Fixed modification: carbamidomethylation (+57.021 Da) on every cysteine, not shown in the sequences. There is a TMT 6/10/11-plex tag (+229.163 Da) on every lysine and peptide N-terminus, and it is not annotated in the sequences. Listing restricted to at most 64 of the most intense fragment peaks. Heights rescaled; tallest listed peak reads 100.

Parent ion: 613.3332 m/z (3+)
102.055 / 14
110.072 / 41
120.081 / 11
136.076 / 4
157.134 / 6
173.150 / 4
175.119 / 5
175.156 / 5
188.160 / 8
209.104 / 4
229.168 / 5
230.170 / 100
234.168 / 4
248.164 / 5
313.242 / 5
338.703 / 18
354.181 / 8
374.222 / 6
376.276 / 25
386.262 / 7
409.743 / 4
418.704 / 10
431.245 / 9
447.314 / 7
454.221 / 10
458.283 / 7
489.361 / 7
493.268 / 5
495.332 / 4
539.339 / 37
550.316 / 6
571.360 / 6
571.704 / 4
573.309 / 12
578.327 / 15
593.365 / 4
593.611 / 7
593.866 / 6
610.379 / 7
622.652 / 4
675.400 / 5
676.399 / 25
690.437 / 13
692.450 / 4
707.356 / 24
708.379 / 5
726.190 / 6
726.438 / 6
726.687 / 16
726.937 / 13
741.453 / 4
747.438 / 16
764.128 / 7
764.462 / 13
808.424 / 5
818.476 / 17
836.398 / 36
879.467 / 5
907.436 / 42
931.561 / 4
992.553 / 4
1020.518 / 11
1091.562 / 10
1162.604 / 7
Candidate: SNFEEALAAHKY, probability 99%
Modified residues: only the fixed ones
Calculated mass: 1836.9776 Da
Intensity explained: 59%
Bond coverage: 8 of 11
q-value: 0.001
Source protein: Protein disulfide-isomerase (P4hb, P09103)
Organism: Mus musculus
Peptide ends: one end was not made by the enzyme
Residues the ladder does not order: S1-N2, F3-E4, K11-Y12
Assignments:
102.055 / 14 <imm E>
110.072 / 41 <imm H>
120.081 / 11 <imm F>
136.076 / 4 <imm Y>
157.134 / 6 <unknown>
173.150 / 4 <unknown>
175.119 / 5 <unknown>
175.156 / 5 <unknown>
188.160 / 8 <unknown>
209.104 / 4 <internal-AH>
229.168 / 5 <unknown>
230.170 / 100 <whole tag>
234.168 / 4 <unknown>
248.164 / 5 <unknown>
313.242 / 5 <unknown>
338.703 / 18 <y3++>
354.181 / 8 <unknown>
374.222 / 6 <y4++>
376.276 / 25 <unknown>
386.262 / 7 <unknown>
409.743 / 4 <y5++>
418.704 / 10 <unknown>
431.245 / 9 <b2+>
447.314 / 7 <unknown>
454.221 / 10 <unknown>
458.283 / 7 <unknown>
489.361 / 7 <unknown>
493.268 / 5 <unknown>
495.332 / 4 <unknown>
539.339 / 37 <y2+>
550.316 / 6 <a3+>
571.360 / 6 <unknown>
571.704 / 4 <unknown>
573.309 / 12 <unknown>
578.327 / 15 <unknown>
593.365 / 4 <unknown>
593.611 / 7 <unknown>
593.866 / 6 <unknown>
610.379 / 7 <unknown>
622.652 / 4 <unknown>
675.400 / 5 <unknown>
676.399 / 25 <y3+>
690.437 / 13 <unknown>
692.450 / 4 <unknown>
707.356 / 24 <b4+>
708.379 / 5 <unknown>
726.190 / 6 <unknown>
726.438 / 6 <unknown>
726.687 / 16 <unknown>
726.937 / 13 <unknown>
741.453 / 4 <unknown>
747.438 / 16 <y4+>
764.128 / 7 <unknown>
764.462 / 13 <unknown>
808.424 / 5 <unknown>
818.476 / 17 <y5+>
836.398 / 36 <b5+>
879.467 / 5 <unknown>
907.436 / 42 <b6+>
931.561 / 4 <y6+>
992.553 / 4 <unknown>
1020.518 / 11 <b7+>
1091.562 / 10 <b8+>
1162.604 / 7 <b9+>

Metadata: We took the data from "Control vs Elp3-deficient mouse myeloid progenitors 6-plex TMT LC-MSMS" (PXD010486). Biological source: Mus musculus. The sample: material: bone marrow myeloid progenitor cells (Lineage- Sca1- Kit+); genotypes mixed: control (Elp3 floxed) and Elp3-deficient (Elp3 floxed vav-iCre), 3 each. Protease for the digest: trypsin. Instrument for these spectra: Q Exactive.